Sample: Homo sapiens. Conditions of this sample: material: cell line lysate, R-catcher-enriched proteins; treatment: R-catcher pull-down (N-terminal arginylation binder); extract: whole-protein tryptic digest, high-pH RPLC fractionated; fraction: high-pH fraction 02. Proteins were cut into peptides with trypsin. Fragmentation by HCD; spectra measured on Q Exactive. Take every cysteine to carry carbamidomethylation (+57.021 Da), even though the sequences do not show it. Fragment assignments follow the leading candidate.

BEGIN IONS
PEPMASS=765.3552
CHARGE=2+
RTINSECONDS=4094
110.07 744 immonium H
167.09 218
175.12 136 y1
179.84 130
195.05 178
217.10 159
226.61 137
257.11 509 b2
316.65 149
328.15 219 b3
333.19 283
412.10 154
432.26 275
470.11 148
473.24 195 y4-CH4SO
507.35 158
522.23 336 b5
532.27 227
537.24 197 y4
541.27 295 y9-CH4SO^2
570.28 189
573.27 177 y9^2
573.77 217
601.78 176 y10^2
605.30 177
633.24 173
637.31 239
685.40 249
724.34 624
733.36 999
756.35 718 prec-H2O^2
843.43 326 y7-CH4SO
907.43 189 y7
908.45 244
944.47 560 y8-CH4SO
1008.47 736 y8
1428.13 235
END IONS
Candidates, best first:
1. [Formyl]-EVAGHTEQLQM[Oxidation]SR | very likely, 85%
Modified residues: formylation on the N-terminus and oxidation on M11; Matched intensity: 50%; Backbone bonds with an ion: 7 of 12; Protein's organism: Homo sapiens; Measured neutral mass: 1528.696 Da